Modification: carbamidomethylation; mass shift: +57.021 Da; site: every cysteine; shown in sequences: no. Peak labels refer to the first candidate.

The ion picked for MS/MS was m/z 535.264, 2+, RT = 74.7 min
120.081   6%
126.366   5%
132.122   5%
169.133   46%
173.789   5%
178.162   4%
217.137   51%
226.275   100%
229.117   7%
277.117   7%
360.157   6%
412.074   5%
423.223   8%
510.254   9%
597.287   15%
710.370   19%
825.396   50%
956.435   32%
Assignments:
217.137: a2
825.396: y7
956.435: y8
710.370: y6
597.287: y5
510.254: y4
423.223: y3
229.117: int. DI
277.117: int. FE
120.081: imm(F)
360.157: b3
Top candidate: IMDISSFEK
Estimated probability: 0.99
Runners-up: nothing close
Formula: C47H76N10O16S
Monoisotopic mass: 1068.5161 Da
Matched intensity: 55%
Bond coverage: 6 of 8
Protein match: Large ribosomal subunit protein eL22 (CHLRE_07g357850v5, A8JI94)
Location: 33-41
Neutral mass: 1068.513 Da
Residues the ladder does not order: F7-K9

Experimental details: The study's record names Synechocystis sp. PCC 6803 and Chlamydomonas reinhardtii. Conditions of this sample: extract: co-immunoprecipitation eluate, in-gel trypsin digest. Peptides were produced with trypsin as the protease. Ions fragmented via HCD.